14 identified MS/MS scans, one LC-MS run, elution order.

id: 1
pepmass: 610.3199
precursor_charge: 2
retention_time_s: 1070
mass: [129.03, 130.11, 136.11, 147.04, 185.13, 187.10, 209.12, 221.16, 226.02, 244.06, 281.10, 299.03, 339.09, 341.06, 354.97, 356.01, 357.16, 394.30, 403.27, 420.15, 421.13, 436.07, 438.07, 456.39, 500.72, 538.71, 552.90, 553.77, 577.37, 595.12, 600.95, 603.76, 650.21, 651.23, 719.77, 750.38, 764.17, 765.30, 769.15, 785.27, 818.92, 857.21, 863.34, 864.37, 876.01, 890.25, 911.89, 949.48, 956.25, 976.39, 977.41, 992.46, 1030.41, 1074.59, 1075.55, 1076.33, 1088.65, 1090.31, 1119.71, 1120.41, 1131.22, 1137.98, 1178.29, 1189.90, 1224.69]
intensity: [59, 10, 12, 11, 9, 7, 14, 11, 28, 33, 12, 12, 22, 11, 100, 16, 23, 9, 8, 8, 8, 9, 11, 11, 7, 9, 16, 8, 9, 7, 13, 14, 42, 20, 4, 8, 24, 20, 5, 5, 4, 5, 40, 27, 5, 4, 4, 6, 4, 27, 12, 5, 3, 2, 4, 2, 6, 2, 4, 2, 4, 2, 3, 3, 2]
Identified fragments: y1-H2O 129.03 | imm(Y) 136.11 | y1 147.04 | b2-H2O 226.02 | b2 244.06 | b3-H2O 339.09 | b3 357.16 | y3-H2O 420.15 | y3 438.07 | y9²⁺ 552.90 | y5 650.21 | y5+i 651.23 | y6 or b7-H2O 764.17 | y7 863.34 | y7+i 864.37 | y8 976.39 | y8+i 977.41
Proposed peptides:
- DKIVNPDQYK: near certain
Observed mass: 1218.625 Da

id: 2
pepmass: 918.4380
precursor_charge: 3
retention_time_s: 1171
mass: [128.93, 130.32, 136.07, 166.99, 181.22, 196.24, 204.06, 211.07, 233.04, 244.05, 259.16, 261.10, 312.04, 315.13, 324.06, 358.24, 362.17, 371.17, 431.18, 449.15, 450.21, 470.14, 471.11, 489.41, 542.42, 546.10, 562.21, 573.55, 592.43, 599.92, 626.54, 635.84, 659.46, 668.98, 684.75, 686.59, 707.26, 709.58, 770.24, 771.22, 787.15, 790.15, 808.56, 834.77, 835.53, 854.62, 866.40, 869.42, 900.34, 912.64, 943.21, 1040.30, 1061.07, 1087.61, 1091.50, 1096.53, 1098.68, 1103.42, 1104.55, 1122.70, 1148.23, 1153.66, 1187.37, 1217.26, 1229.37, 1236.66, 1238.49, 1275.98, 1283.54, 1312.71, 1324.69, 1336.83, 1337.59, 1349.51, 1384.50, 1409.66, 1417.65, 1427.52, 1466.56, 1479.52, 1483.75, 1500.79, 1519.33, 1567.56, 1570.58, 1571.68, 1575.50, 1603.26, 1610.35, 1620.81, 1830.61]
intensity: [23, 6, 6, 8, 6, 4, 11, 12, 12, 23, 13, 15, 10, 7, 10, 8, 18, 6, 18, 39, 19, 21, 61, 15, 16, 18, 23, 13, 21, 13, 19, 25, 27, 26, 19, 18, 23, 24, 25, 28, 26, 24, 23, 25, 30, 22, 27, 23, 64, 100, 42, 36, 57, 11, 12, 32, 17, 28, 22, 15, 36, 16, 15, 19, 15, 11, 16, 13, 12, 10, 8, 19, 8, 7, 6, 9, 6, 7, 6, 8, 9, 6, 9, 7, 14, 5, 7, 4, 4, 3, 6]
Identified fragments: y2 204.06 | b2-H2O 233.04 | y3-NH3 244.05 | y3 261.10 | y4 362.17 | y5-H2O or a4 431.18 | y5 449.15 | b5 546.10 | y6 562.21 | b11²⁺ 592.43 | b12²⁺ 635.84 | y13²⁺ 668.98 | b13²⁺ 709.58 | b7 770.24 | y16²⁺ 835.53 | y9 or b8 869.42 | p-H2O³⁺ 912.64 | y18²⁺ or b17²⁺ 943.21 | b19²⁺ 1040.30 | y20²⁺ 1061.07 | b20-H2O²⁺ 1087.61 | b20²⁺ 1096.53 | y11 1098.68 | y22²⁺ 1148.23 | b24²⁺ 1275.98 | b13 1417.65 | y14-NH3 1466.56 | y14 1483.75 | b14-H2O 1500.79 | y15 1570.58 | y15+i 1571.68
Proposed peptides:
- YSAHSSHVTNVSFTHNDGHLISTGGK: near certain
Observed mass: 2752.292 Da

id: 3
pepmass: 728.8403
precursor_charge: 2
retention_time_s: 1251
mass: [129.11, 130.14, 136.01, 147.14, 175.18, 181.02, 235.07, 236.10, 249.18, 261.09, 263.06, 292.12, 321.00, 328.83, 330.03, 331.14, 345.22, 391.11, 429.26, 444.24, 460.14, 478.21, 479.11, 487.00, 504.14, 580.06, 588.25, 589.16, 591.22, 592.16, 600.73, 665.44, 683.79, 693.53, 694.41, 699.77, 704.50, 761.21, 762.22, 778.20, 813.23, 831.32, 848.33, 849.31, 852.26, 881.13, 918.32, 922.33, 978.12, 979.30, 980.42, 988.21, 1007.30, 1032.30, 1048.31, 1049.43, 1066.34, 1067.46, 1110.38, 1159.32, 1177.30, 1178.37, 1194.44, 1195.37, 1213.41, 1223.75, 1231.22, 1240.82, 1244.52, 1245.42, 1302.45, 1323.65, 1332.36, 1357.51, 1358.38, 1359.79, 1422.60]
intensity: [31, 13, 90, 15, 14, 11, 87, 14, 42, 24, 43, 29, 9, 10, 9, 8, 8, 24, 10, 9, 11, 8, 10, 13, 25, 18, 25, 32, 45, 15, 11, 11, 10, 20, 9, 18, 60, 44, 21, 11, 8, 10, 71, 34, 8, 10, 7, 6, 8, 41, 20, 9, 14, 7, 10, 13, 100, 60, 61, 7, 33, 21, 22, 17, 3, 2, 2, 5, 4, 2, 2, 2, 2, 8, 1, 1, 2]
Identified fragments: y1-H2O 129.11 | imm(Y) 136.01 | y1 147.14 | a2 235.07 | y2 261.09 | b2 263.06 | b3 391.11 | b4-H2O 460.14 | b4 478.21 | y4 504.14 | y5 591.22 | y6 704.50 | y7 761.21 | y7+i 762.22 | y8-NH3 831.32 | y8 848.33 | y8+i 849.31 | y9 979.30 | y9+i 980.42 | b10-H2O 1049.43 | y10 1066.34 | y11 1194.44 | y11+i 1195.37 | y12 1357.51 | y12+i 1358.38
Proposed peptides:
- VYQSMSGISNENK: near certain
Observed mass: 1455.666 Da

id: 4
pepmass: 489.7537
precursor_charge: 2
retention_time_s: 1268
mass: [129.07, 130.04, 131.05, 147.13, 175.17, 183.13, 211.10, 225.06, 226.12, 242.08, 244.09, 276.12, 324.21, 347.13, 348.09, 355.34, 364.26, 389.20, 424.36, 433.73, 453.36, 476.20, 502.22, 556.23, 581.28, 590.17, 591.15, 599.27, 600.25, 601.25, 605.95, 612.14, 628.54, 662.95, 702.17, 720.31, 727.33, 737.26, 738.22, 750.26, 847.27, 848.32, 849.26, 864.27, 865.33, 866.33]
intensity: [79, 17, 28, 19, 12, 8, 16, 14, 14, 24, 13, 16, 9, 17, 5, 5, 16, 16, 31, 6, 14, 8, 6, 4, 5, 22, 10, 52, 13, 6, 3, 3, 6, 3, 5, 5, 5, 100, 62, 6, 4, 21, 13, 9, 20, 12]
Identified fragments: y1 175.17 | b2-NH3 225.06 | b2 242.08 | y2 276.12 | y3 347.13 | b3 389.20 | y7-H2O²⁺ 424.36 | y4 476.20 | y5 590.17 | y5+i 591.15 | y6-NH3 720.31 | y6 737.26 | y6+i 738.22 | y7-H2O 847.27 | y7-NH3 848.32 | y7-NH3+i 849.26 | y7 865.33 | y7+i 866.33
Proposed peptides:
- IQFNEATR: near certain
Observed mass: 977.493 Da

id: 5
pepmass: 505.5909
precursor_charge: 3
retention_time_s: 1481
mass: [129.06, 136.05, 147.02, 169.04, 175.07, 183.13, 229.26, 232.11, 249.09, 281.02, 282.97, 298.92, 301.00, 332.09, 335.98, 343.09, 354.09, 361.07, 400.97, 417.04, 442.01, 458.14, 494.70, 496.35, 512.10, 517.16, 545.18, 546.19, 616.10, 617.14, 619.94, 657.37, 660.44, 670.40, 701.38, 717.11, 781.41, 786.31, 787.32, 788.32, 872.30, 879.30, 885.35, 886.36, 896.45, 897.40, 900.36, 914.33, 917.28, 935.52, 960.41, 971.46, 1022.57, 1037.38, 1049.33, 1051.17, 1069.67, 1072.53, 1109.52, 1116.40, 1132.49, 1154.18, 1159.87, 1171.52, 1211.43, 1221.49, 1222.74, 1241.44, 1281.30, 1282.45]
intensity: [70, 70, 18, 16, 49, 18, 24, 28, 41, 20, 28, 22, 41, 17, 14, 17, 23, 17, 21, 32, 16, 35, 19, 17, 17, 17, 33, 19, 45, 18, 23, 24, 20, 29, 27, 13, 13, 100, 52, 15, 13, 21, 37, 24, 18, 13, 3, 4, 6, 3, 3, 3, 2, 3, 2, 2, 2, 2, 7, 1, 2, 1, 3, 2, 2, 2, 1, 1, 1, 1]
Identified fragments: imm(Y) 136.05 | y1 175.07 | y2 232.11 | a2 249.09 | y3-H2O 343.09 | y3 361.07 | y4 458.14 | y10²⁺ 512.10 | y5 545.18 | y6 616.10 | y6+i 617.14 | y12²⁺ 619.94 | y13²⁺ 701.38 | y8 or b7 786.31 | y9 885.35 | y9+i 886.36 | y11 1109.52
Proposed peptides:
- IYESHVGIASPEGR: near certain
Observed mass: 1513.751 Da

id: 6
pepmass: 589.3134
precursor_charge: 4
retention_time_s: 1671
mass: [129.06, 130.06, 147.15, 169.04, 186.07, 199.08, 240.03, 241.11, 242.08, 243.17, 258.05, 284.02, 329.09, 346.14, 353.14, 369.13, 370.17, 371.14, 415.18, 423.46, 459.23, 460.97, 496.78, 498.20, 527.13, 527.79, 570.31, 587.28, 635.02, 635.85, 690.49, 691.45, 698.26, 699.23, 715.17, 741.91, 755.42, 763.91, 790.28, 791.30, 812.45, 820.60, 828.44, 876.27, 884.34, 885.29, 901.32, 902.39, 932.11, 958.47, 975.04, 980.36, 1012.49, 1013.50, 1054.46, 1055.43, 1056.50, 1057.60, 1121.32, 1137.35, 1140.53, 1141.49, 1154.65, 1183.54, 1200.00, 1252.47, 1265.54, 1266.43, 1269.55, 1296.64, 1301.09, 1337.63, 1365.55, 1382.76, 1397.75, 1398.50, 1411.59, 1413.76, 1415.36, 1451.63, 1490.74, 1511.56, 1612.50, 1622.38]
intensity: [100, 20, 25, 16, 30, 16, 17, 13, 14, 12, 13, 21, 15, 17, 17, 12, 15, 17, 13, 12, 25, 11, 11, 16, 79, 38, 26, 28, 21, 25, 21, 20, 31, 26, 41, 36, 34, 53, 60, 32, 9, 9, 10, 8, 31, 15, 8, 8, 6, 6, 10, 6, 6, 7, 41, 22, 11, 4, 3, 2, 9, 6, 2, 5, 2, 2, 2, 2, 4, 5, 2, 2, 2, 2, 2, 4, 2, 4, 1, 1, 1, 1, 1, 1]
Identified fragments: y1-H2O 129.06 | y1 147.15 | a2 199.08 | y3-NH3 329.09 | y3 346.14 | y4 459.23 | y5-NH3 570.31 | y5 587.28 | b11-H2O²⁺ 690.49 | y6-NH3 698.26 | y6 715.17 | b6 755.42 | b12²⁺ 763.91 | b13²⁺ 820.60 | y7 828.44 | b7 or b14²⁺ 884.34 | b8 1012.49 | y18²⁺ 1121.32 | b9 1140.53 | b9+i 1141.49 | b10 1269.55 | b11 1397.75
Proposed peptides:
- ILREENEKQEQELQQLQAK: near certain
Observed mass: 2353.224 Da

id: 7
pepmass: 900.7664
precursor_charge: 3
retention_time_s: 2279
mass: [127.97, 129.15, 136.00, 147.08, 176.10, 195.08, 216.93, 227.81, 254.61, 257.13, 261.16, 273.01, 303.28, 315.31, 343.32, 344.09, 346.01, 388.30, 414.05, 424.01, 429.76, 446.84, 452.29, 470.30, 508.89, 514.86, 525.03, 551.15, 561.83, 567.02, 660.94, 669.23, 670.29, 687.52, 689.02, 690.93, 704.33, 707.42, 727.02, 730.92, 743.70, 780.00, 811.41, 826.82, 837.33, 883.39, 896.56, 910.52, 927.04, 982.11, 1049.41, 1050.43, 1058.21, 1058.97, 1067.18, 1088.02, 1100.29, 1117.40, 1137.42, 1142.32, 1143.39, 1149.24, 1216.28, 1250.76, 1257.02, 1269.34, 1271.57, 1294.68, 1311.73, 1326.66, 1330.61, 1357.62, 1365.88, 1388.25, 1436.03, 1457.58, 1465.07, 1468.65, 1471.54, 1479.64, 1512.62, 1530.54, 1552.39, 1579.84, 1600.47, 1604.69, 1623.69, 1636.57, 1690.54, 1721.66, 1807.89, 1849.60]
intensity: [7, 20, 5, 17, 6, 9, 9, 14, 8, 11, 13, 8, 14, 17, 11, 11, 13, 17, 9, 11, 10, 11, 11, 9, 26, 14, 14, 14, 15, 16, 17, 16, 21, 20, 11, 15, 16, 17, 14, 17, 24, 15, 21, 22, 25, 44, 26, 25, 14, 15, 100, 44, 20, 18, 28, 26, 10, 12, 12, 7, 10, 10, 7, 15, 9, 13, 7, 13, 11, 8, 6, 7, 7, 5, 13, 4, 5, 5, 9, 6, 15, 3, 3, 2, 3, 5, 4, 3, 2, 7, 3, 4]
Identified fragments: y3²⁺ 195.08 | b3 344.09 | b16²⁺ 704.33 | b19²⁺ 826.82 | y11 1049.41 | y11+i 1050.43 | y14 1294.68 | y16 1468.65 | y18-H2O 1604.69 | y21 1807.89
Proposed peptides:
- QSQQLPGPGGGAGPSSSSAPSSSSSAGTLR: very likely
Observed mass: 2699.277 Da

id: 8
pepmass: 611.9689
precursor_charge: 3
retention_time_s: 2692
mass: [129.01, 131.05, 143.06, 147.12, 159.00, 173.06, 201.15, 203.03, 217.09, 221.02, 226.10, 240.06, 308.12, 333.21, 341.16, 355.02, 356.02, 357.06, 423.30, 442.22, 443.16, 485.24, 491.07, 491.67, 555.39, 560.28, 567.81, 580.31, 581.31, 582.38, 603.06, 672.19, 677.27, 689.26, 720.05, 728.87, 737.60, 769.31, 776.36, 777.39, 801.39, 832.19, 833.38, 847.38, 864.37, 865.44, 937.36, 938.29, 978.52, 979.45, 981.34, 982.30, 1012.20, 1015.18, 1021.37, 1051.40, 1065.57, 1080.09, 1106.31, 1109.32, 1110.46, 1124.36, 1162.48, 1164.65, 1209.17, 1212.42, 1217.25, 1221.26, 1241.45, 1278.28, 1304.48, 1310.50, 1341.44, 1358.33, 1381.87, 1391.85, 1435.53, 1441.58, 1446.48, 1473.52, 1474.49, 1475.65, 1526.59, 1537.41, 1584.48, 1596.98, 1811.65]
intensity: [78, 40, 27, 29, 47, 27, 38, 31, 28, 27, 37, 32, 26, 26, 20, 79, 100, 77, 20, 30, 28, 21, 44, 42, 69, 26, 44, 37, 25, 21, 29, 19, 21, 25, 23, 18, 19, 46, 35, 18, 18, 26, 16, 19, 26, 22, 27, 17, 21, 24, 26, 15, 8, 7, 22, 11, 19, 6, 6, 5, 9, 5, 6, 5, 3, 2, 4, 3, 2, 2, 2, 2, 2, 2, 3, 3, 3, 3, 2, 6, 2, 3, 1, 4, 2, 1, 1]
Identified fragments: y1-H2O 129.01 | y2²⁺ 131.05 | a2 143.06 | y1 147.12 | imm(W) 159.00 | b3 308.12 | y8³⁺ 356.02 | y13³⁺ 555.39 | y4 560.28 | b10²⁺ 580.31 | b6 672.19 | b7 769.31 | y13²⁺ 832.19 | y7 937.36 | y7+i 938.29 | b9 1012.20 | y8 1065.57 | y9 1162.48 | y12 1526.59
Proposed peptides:
- AVHSYNPKDFDWNLK: near certain
Observed mass: 1832.885 Da

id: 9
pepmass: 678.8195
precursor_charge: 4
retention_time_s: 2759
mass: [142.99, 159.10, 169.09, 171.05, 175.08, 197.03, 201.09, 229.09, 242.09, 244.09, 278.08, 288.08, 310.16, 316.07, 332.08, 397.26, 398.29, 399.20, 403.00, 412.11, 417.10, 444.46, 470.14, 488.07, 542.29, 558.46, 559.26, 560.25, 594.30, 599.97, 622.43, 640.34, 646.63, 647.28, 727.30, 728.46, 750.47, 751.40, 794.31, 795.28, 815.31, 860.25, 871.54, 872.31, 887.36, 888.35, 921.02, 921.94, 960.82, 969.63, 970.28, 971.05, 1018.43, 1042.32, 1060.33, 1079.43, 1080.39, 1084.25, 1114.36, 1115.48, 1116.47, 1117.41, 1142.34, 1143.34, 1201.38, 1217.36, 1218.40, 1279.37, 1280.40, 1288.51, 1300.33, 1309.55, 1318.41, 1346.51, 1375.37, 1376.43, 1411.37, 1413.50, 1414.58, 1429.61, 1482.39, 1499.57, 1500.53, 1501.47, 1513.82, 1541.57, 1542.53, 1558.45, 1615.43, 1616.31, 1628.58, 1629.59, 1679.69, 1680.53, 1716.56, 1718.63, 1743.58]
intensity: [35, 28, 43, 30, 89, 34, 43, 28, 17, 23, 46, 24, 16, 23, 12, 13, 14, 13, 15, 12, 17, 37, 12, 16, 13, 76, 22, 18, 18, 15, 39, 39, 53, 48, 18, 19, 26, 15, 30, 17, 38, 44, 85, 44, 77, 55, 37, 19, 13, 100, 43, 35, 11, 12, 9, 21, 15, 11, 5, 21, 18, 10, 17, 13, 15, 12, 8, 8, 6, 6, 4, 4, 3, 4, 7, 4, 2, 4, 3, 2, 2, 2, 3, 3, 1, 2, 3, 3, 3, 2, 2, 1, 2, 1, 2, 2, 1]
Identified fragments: y2-H2O 242.09 | b6²⁺ 310.16 | b3 332.08 | y3 397.26 | y5 640.34 | y17³⁺ 646.63 | y6 727.30 | y13²⁺ 750.47 | y22³⁺ 794.31 | y14²⁺ 815.31 | y15²⁺ 871.54 | y16²⁺ 921.02 | y17²⁺ 969.63 | y8 970.28 | b11 1084.25 | y10 1142.34 | y10+i 1143.34 | y11 1279.37 | y11+i 1280.40 | y13 1499.57 | y14 1628.58 | y14+i 1629.59
Proposed peptides:
- AIM(ox)SEAGVPVIEGYHGDDQSDQHLK: near certain
Observed mass: 2711.249 Da

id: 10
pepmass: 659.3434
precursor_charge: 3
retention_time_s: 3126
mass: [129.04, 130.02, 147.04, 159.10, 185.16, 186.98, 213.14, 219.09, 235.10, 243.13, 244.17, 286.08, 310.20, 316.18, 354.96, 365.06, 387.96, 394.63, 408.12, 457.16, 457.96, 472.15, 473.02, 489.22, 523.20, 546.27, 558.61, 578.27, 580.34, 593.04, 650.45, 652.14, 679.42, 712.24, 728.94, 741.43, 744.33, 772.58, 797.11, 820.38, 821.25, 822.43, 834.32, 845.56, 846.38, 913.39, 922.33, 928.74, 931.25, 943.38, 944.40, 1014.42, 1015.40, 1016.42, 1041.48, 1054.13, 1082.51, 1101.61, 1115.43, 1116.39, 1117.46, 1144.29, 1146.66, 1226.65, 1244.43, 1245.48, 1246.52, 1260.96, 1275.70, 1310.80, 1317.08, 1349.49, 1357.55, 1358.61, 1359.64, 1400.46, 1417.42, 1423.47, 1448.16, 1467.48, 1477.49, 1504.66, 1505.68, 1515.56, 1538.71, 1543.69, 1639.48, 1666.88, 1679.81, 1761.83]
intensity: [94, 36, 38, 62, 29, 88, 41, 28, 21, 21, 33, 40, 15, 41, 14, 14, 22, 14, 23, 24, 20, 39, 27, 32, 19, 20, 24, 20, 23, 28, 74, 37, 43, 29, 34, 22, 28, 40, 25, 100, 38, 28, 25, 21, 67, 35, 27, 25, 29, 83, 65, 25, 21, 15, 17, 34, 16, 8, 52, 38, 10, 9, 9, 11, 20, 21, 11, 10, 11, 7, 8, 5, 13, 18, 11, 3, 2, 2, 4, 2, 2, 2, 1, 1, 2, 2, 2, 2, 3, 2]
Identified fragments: y1-H2O 129.04 | y1 147.04 | a2 159.10 | b2 186.98 | b3 286.08 | b6²⁺ 310.20 | y8²⁺ 472.15 | y12²⁺ 679.42 | y13²⁺ 728.94 | y14²⁺ 772.58 | y7 846.38 | y8 943.38 | y9 1014.42 | y10 1115.43 | y10+i 1116.39 | y11 1244.43 | y12 1357.55 | y14 1543.69
Proposed peptides:
- GEVFSVLETAPESHAFKK: near certain
Observed mass: 1975.008 Da

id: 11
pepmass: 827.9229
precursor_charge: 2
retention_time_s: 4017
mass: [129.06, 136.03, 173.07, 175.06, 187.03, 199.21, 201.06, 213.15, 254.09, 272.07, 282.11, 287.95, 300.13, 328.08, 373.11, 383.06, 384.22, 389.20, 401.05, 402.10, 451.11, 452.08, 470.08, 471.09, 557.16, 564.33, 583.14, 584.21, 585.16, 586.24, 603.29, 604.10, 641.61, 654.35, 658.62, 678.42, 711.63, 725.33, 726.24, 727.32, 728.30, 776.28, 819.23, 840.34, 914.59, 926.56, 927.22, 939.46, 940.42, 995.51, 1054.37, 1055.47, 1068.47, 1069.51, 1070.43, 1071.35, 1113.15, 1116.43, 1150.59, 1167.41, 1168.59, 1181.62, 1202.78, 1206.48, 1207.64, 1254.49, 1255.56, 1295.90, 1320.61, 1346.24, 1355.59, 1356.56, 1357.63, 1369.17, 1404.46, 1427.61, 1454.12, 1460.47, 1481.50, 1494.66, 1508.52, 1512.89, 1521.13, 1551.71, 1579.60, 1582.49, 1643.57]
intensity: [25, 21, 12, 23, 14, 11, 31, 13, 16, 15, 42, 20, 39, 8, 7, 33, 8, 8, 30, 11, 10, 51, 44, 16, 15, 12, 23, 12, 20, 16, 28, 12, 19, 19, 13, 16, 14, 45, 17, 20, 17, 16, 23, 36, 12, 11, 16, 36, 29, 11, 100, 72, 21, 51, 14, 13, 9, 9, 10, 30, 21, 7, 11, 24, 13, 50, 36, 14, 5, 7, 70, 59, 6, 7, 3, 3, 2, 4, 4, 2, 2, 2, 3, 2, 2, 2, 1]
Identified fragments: a2 173.07 | y1 175.06 | b2 201.06 | a3 272.07 | b3-H2O 282.11 | y2 287.95 | b3 300.13 | a4 373.11 | b4-H2O 383.06 | b4-H2O+i 384.22 | b4 401.05 | b4+i 402.10 | b5-H2O or y8²⁺ 470.08 | b6-H2O 583.14 | y5 654.35 | y12²⁺ 678.42 | y6 725.33 | y6+i 726.24 | y7 840.34 | y8 939.46 | y9 1054.37 | y9+i 1055.47 | y10-NH3 1150.59 | y10 1167.41 | y10+i 1168.59 | y11 1254.49 | y11+i 1255.56 | y12 1355.59 | y12+i 1356.56
Proposed peptides:
- (ac)-ASVTSIDVDATQHLR: near certain
Observed mass: 1653.831 Da

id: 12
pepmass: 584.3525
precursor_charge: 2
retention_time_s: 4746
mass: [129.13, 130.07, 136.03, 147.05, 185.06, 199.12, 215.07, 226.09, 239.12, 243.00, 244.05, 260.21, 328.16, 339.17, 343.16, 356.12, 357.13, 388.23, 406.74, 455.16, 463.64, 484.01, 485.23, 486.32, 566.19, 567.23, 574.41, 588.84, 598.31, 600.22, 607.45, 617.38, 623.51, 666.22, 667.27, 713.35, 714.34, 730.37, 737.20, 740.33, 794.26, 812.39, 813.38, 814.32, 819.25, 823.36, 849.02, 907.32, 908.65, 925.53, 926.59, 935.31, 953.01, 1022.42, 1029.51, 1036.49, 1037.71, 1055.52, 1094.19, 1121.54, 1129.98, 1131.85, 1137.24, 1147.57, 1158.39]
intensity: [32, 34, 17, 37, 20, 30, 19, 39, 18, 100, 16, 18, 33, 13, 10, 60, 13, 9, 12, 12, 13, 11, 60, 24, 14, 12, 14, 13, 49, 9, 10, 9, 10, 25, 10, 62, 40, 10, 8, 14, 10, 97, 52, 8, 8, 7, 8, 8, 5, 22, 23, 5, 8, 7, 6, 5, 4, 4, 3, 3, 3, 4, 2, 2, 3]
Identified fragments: y1 147.05 | a2 215.07 | b2 243.00 | y2 260.21 | a3 328.16 | b3 356.12 | b3+i 357.13 | y3 388.23 | y7²⁺ 406.74 | b4 455.16 | y4 485.23 | y4+i 486.32 | y5 598.31 | y6 713.35 | y7 812.39 | y7+i 813.38 | y8 925.53 | y9-H2O 1036.49
Proposed peptides:
- (ac)-AEIVDLPKLK: near certain
Observed mass: 1166.690 Da

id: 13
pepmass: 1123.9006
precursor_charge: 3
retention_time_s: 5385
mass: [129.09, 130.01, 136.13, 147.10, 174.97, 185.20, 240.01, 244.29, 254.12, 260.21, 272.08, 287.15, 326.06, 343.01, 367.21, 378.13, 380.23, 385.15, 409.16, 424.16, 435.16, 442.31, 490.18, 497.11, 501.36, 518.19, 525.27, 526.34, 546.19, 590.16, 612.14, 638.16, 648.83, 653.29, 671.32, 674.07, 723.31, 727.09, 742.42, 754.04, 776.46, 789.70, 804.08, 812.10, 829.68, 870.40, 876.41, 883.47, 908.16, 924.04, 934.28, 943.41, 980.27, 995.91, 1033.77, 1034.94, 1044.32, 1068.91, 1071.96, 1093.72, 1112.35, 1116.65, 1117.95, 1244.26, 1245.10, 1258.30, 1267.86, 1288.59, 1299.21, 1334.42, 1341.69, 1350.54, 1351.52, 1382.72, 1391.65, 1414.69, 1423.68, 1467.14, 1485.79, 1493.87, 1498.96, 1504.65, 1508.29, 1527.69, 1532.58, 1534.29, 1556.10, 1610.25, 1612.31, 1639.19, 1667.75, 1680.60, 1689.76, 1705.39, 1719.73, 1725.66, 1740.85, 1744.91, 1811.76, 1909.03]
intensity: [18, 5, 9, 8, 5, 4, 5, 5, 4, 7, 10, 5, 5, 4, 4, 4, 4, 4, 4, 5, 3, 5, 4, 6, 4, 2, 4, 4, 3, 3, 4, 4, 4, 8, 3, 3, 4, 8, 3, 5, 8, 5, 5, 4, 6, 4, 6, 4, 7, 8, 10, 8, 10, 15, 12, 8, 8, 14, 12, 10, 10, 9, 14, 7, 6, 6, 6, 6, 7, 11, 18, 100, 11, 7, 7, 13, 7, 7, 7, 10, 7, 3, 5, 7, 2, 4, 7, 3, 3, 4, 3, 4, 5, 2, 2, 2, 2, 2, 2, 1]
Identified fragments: y1-H2O 129.09 | imm(Y) 136.13 | y1 147.10 | a3 244.29 | b3-H2O 254.12 | y2 260.21 | b3 272.08 | b4-H2O 367.21 | b4 385.15 | b5-H2O 424.16 | b5 442.31 | y4 490.18 | b6-H2O 525.27 | b7 671.32 | b9 883.47 | y24³⁺ 943.41 | y26³⁺ 995.91 | y27³⁺ or y9 1033.77 | y17²⁺ 1044.32 | p-H2O³⁺ 1117.95 | y21²⁺ 1244.26 | b23²⁺ 1299.21 | b24²⁺ 1334.42 | y23²⁺ 1350.54 | y24²⁺ 1414.69 | b29²⁺ 1612.31
Proposed peptides:
- VATIGTKPDSNTPVYQESYERMEALVTELK: very likely
Observed mass: 3368.680 Da

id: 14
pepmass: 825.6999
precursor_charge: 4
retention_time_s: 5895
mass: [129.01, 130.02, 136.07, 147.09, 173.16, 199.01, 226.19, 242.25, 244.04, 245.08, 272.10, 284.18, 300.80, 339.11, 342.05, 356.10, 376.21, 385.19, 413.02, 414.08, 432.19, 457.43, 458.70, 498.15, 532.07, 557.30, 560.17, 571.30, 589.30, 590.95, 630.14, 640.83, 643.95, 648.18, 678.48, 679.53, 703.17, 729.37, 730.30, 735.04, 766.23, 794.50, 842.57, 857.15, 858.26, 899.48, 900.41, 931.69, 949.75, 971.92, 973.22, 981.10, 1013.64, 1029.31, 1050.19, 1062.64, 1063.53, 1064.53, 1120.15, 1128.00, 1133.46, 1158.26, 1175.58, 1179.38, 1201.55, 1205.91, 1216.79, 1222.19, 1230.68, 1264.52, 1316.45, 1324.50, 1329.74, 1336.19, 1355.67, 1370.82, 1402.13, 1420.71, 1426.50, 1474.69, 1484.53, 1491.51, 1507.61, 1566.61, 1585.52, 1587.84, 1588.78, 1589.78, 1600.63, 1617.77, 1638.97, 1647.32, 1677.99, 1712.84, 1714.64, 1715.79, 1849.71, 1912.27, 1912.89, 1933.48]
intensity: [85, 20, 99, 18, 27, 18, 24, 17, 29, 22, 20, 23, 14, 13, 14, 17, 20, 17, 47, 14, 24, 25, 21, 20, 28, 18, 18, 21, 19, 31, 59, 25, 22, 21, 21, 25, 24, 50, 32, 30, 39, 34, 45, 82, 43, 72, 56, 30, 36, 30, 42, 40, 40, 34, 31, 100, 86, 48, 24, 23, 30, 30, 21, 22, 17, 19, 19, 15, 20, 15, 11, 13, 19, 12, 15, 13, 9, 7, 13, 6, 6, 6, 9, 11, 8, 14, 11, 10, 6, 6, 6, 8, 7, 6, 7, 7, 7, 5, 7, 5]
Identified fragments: y1-H2O 129.01 | imm(Y) 136.07 | y1 147.09 | y10²⁺ 532.07 | b5 557.30 | y6 630.14 | b12²⁺ 678.48 | y7 729.37 | y15²⁺ 794.50 | y8 842.57 | b15²⁺ 857.15 | y9 899.48 | y18²⁺ 973.22 | y10 1062.64 | y11 1175.58 | b21²⁺ 1201.55 | b24²⁺ 1336.19 | b12 1355.67 | y15 1587.84 | y15+i 1588.78 | b15 1712.84
Proposed peptides:
- KTLDVTVEKPEDPLFPADELYGIVGANLKK: near certain
Observed mass: 3298.770 Da

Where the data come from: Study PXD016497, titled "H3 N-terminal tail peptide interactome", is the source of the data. In terms of species, the sample is from Xenopus laevis. Sample conditions: material: egg extract; extract: biotinylated H3.3 N-terminal tail peptide pull-down, streptavidin beads. Cleavage enzyme: trypsin. Fragmentation: HCD; instrument: Orbitrap Fusion. Low-resolution MS/MS; allow 0.5 m/z on fragment masses.